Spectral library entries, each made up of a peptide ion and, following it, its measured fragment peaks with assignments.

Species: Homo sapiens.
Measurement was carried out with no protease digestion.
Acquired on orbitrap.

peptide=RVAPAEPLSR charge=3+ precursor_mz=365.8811
84.043 : 19 "immonium E-H2O"; 84.081 : 5; 86.097 : 15 "immonium L/I"; 88.040 : 2; 102.056 : 34 "immonium E"; 104.071 : 2; 110.072 : 10; 112.087 : 5 "immonium R-NH3"; 115.087 : 2; 116.071 : 2;
120.081 : 11; 122.081 : 2; 129.103 : 11; 130.087 : 3; 137.080 : 6; 140.070 : 3; 141.103 : 3 "int AP-CO"; 155.082 : 2; 157.109 : 2 "y1-H2O"; 158.092 : 3 "y1-NH3";
169.097 : 3 "int AP"; 173.129 : 4 "int LS-CO"; 175.120 : 15 "y1"; 183.112 : 4 "int LS-H2O"; 183.149 : 9 "int PL-CO"; 185.092 : 4; 187.109 : 6; 201.124 : 4 "int LS"; 204.049 : 8; 211.145 : 3 "int PL";
219.150 : 10; 245.125 : 4 "y2-NH3"; 247.145 : 4; 259.093 : 4; 262.151 : 12 "y2"; 269.127 : 3; 271.144 : 17; 298.140 : 2 "int PAE"; 299.220 : 3 "a3"; 311.146 : 4;
319.112 : 6; 327.214 : 47 "b3"; 348.156 : 6; 351.173 : 5; 357.223 : 3 "y3-H2O"; 375.235 : 18 "y3"; 385.220 : 4; 399.701 : 5; 424.268 : 7 "b4"; 441.745 : 6;
454.275 : 3 "y4-H2O"; 455.259 : 3 "y4-NH3"; 467.311 : 24 "a5"; 472.288 : 100 "y4"; 484.287 : 2; 495.305 : 46 "b5"; 583.320 : 8 "y5-H2O"; 596.352 : 17 "a6"; 601.326 : 3 "y5"; 624.346 : 18 "b6";
639.221 : 18; 701.337 : 6; 843.519 : 2; 891.466 : 6
Probability: 99%